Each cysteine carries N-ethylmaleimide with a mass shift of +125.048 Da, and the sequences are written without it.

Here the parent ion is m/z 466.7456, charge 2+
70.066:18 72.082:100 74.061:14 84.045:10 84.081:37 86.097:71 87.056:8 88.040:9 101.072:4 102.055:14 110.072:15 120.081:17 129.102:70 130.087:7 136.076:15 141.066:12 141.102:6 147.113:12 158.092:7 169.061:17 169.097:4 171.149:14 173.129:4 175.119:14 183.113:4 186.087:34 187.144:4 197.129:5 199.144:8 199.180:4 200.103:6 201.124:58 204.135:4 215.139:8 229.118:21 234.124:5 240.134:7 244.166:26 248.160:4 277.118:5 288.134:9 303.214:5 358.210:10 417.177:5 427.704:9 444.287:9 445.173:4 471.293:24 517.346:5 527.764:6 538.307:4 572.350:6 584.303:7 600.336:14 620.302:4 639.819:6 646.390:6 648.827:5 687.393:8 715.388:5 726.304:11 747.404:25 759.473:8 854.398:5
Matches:
- ANFELNPK (99%)
Calculated mass: 931.4763 Da
Explained intensity: 47%
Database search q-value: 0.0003
Organism: Drosophila melanogaster
Precursor neutral mass: 931.477 Da
Order taken from the database: A1-N2
Fragment assignments: y1 147.113, y2 244.166, y3 358.210, y4 471.293, y5 600.336, y6 747.404, b2 186.087, y1-H2O 129.102, y1-NH3 130.087, b2-NH3 169.061, b4-NH3 445.173, a2 158.092, imm(P) 70.066, imm(E-H2O) 84.045, imm(K-NH3) 84.081, imm(L/I) 86.097, imm(N) 87.056, imm(E) 102.055, imm(F) 120.081

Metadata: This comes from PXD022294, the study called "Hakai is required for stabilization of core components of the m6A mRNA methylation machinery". The sample was sourced from Drosophila melanogaster. Conditions of this sample: strain: S2R+; material: cells; genotype: control knockdown (lacZ dsRNA). Digestion: trypsin. Instrument: Q Exactive Plus; fragmentation: HCD.